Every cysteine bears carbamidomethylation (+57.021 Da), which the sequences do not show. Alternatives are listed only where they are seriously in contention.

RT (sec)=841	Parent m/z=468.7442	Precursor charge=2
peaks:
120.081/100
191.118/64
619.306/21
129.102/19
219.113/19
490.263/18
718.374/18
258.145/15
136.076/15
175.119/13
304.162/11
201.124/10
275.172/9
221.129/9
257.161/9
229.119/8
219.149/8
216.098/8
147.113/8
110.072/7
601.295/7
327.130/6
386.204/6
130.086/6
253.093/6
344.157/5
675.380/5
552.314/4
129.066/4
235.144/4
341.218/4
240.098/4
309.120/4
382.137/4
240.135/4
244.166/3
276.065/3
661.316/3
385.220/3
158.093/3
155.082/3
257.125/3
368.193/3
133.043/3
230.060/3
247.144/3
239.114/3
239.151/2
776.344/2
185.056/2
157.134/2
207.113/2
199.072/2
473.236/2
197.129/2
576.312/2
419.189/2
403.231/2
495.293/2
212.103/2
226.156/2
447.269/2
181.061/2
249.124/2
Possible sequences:
- AFVESQQK (confidence 0.99)
Modifications: none
Calculated monoisotopic mass: 935.4712 Da
Precursor error: +2.8 ppm
Cleavages seen: 6 of 7
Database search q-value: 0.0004
From protein: Microtubule-actin cross-linking factor 1, isoforms 1/2/3/4 (Macf1, Q9QXZ0)
Stretches of unproven order: A1-F2
Identified fragments: 120.081 -> imm F | 191.118 -> a2 | 619.306 -> y5 | 129.102 -> y1-H2O | 219.113 -> b2 | 490.263 -> y4 | 718.374 -> y6 | 258.145 -> y2-NH3 | 201.124 -> internal VE-CO | 275.172 -> y2 | 257.161 -> y2-H2O | 229.119 -> internal VE | 219.149 -> internal FV-CO | 216.098 -> internal SQ | 147.113 -> y1 | 601.295 -> y5-H2O | 386.204 -> y3-NH3 | 130.086 -> y1-NH3 | 344.157 -> internal SQQ | 385.220 -> y3-H2O | 257.125 -> internal QQ | 247.144 -> internal FV | 473.236 -> y4-NH3 | 403.231 -> y3

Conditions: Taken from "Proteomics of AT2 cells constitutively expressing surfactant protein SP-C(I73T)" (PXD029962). organism=Mus musculus. Sample details: strain: C57BL/6J; material: isolated lung alveolar type 2 cells; genotype: wild type (WT/CreERT). Enzymatic digestion was performed using trypsin. Data were collected with HCD fragmentation on Q Exactive HF.